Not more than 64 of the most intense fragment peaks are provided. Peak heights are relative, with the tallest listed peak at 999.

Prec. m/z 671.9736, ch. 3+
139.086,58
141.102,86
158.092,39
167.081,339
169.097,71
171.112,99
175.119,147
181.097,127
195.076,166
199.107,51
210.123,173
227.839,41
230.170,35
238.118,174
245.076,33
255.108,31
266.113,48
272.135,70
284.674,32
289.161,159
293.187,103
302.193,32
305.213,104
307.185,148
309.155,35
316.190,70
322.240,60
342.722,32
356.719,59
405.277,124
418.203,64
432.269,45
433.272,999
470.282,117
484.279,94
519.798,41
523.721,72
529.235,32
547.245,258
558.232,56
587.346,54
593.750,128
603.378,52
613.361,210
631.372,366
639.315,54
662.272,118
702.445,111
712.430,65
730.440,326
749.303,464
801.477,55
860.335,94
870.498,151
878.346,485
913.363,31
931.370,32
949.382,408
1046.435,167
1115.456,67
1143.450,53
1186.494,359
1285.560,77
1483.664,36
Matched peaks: 175.12 = y1, 289.16 = y2, 418.20 = y3, 547.25 = y4, 662.27 = y5, 749.30 = y6, 878.35 = y7, 949.38 = y8, 1046.44 = y9, 523.72 = y9++, 433.27 = b1, 631.37 = b3, 730.44 = b4, 801.48 = b5, 158.09 = y1-NH3, 272.14 = y2-NH3, 529.24 = y4-H2O, 860.34 = y7-H2O, 931.37 = y8-H2O, 1115.46 = y10-H3PO4, 558.23 = y10-H3PO4++, 1186.49 = y11-H3PO4, 593.75 = y11-H3PO4++, 1285.56 = y12-H3PO4, 1483.66 = y14-H3PO4, 613.36 = b3-H2O, 712.43 = b4-H2O, 870.50 = b6-H3PO4, 405.28 = a1, 603.38 = a3, 702.45 = a4, 639.32 = precursor-H3PO4+++, 141.10 = PA-CO internal, 169.10 = PA internal, 171.11 = VA internal, 181.10 = PT-H2O internal, 199.11 = PT internal, 245.08 = DE internal, 305.21 = tag ion
Best match: (tmtpro)-QPTVAS(ph)PAESDEENR (confident, 99%)
Calculated mass: 2012.9013 Da
Organism: Homo sapiens
Measured neutral mass: 2012.899 Da
Stretches of unproven order: P2-T3

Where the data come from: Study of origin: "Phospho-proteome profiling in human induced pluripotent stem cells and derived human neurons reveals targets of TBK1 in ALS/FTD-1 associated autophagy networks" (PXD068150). In terms of species, the sample is from Homo sapiens. Sample details: method: TMTpro 18-plex, Orbitrap HCD MS2. enzyme=trypsin. Spectra were acquired by HCD fragmentation.